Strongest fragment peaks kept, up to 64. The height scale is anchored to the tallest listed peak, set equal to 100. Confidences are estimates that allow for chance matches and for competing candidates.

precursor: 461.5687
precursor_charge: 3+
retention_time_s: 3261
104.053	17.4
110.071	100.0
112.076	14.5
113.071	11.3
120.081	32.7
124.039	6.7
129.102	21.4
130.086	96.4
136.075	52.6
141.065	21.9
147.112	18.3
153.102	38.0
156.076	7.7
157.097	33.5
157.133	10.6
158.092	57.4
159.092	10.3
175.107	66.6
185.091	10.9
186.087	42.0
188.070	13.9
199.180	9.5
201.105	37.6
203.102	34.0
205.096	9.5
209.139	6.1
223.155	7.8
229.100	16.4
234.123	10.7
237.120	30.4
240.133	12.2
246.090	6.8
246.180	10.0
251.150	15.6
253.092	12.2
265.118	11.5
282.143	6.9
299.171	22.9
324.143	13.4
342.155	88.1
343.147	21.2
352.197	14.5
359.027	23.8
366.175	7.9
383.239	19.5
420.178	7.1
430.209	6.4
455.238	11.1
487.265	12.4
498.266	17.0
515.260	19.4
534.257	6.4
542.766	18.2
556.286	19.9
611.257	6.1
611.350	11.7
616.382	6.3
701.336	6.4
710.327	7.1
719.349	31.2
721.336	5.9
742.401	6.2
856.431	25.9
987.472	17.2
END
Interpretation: NAIPMNMLDHVK
Estimated confidence: high, 99%
Error: -0.3 ppm | Bonds covered: 9 of 11 | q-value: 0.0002 | Source protein: FACT complex subunit spt16 (dre4, Q8IRG6) | Residues: 878-889 | Neutral mass: 1381.684 Da | Cleavage: one end was not made by the enzyme
Assigned peaks: 104.05 -> M immonium; 110.07 -> H immonium; 129.10 -> y1-H2O+; 130.09 -> y1-NH3+; 147.11 -> y1+; 158.09 -> a2+; 186.09 -> b2+; 246.18 -> y2+; 282.14 -> b3-NH3+; 299.17 -> b3+; 366.18 -> internal LDH; 383.24 -> y3+; 498.27 -> y4+; 534.26 -> y9-NH3++; 542.77 -> y9++; 611.35 -> y5+; 856.43 -> y7+; 987.47 -> y8+

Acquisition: This one is from Drosophila melanogaster. The digestion used trypsin. How were the spectra acquired? On Q Exactive, using HCD.